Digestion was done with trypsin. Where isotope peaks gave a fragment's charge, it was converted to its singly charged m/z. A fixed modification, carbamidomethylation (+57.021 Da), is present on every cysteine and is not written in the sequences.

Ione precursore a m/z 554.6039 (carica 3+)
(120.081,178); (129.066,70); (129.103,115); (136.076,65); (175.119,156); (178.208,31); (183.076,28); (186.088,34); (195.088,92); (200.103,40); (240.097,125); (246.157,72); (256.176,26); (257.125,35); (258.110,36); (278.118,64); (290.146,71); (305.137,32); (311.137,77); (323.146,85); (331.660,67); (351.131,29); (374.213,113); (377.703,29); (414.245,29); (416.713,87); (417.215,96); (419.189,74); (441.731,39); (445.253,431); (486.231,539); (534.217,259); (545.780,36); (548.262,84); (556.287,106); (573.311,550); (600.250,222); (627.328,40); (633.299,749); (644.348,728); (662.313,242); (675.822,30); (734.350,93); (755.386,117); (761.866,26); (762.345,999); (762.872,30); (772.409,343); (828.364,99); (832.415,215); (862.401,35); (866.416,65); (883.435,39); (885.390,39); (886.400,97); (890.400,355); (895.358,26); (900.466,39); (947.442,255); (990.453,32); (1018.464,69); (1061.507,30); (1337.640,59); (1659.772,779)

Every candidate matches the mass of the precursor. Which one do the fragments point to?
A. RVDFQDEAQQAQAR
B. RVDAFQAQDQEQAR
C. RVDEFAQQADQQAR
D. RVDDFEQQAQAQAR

Option: D; peptide: RVDDFEQQAQAQAR.

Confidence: 99%
Matched peaks: 120.08 = imm(F) | 175.12 = y1 | 200.10 = internal QA | 240.10 = internal EQ-H2O | 246.16 = y2 | 256.18 = b2 | 257.13 = internal QQ | 258.11 = internal EQ | 374.21 = y3 | 445.25 = y4 | 486.23 = b4 | 556.29 = y5-NH3 | 573.31 = y5 | 627.33 = y6-NH3 | 633.30 = b5 | 644.35 = y6 | 734.35 = a6 | 755.39 = y7-NH3 | 762.35 = b6 | 772.41 = y7 | 862.40 = a7 | 883.44 = y8-NH3 | 890.40 = b7 | 900.47 = y8 | 1018.46 = b8